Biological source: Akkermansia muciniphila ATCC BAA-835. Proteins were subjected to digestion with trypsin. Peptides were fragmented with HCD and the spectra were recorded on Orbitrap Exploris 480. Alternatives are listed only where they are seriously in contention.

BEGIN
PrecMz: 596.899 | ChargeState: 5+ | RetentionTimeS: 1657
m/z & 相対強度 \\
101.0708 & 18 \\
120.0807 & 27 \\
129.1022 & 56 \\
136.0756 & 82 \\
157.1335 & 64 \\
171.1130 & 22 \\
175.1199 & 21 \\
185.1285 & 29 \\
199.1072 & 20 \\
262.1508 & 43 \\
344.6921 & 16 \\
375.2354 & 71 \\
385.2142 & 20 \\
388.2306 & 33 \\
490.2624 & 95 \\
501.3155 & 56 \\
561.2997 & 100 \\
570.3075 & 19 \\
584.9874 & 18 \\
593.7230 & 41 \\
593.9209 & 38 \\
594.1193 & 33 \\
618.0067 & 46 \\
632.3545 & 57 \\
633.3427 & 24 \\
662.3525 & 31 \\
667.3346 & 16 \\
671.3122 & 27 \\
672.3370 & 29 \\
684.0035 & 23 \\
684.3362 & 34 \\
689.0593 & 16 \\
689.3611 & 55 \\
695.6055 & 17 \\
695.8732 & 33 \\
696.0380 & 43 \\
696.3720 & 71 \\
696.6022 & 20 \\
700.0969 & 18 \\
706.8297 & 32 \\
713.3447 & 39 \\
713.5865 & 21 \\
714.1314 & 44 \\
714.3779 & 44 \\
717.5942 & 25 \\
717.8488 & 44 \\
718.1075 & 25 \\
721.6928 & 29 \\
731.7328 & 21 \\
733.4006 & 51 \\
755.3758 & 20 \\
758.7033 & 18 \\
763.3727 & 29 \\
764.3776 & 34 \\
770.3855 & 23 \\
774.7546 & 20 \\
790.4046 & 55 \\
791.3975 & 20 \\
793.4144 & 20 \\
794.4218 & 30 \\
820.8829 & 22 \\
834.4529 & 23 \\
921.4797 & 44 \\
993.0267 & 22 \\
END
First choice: IAYREMPEELRGKYQYYTQADLSR, probability 90%
Elemental formula: C132H202N36O41S; Theoretical neutral mass: 2979.4549 Da; Matched intensity: 32%; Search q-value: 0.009; Protein match: ADP-L-glycero-D-manno-heptose-6-epimerase (hldD, B2UQ57); Taxon: Akkermansia muciniphila
Peak annotations: y1 (175.1199), y2 (262.1508), y3 (375.2354), y4 (490.2624), y5 (561.2997), y6 (689.3611), y7 (790.4046), b2 (185.1285), b5 (633.3427), b6 (764.3776), y6-NH3 (672.3370), a2 (157.1335), imm. Q (101.0708), imm. Y (136.0756)
Probable second peptide in the scan: TPPKFTPVSTTMLVNR (3+), giving b2 (199.1072), y3 (388.2306), y4 (501.3155), y5 (632.3545), y6 (733.4006), y7 (834.4529), y8 (921.4797)